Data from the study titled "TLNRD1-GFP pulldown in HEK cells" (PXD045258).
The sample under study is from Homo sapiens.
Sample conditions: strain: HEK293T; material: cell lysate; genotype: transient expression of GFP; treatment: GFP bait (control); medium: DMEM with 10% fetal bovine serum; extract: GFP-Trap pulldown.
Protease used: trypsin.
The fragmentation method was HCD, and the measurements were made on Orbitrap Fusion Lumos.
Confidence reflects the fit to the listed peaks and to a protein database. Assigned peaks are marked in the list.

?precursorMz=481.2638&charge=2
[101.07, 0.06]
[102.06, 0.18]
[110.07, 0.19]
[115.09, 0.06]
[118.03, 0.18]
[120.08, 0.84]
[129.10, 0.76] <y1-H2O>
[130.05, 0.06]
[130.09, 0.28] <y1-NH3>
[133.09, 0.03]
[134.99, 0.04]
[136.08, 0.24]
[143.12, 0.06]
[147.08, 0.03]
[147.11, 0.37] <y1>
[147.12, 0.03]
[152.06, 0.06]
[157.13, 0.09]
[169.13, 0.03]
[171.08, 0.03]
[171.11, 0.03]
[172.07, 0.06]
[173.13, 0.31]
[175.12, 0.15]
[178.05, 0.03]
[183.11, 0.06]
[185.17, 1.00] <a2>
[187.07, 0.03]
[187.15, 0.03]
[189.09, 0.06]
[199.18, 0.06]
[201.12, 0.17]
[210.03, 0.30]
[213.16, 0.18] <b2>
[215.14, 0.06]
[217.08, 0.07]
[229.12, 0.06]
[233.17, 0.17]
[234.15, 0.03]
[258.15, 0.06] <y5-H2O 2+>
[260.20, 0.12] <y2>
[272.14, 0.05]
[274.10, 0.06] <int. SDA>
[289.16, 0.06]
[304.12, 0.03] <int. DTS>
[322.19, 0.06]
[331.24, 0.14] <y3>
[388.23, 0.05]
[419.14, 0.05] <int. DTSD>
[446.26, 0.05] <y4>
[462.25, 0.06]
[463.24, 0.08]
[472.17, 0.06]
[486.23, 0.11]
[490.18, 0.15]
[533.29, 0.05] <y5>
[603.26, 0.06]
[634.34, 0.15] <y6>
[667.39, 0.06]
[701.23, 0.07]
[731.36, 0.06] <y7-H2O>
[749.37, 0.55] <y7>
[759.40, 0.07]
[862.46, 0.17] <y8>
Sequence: VLDTSDALK [0.99]
Mods: none | Molecular formula: C41H72N10O16 | Monoisotopic mass: 960.5128 Da | Precursor error: +0.3 ppm | Cleavages seen: 8 of 8 | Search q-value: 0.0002 | Protein: Dual E2 ubiquitin-conjugating enzyme/E3 ubiquitin-protein ligase BIRC6 (BIRC6, Q9NR09) | Organism: Homo sapiens | Precursor neutral mass: 960.513 Da | Order not shown by the fragments: none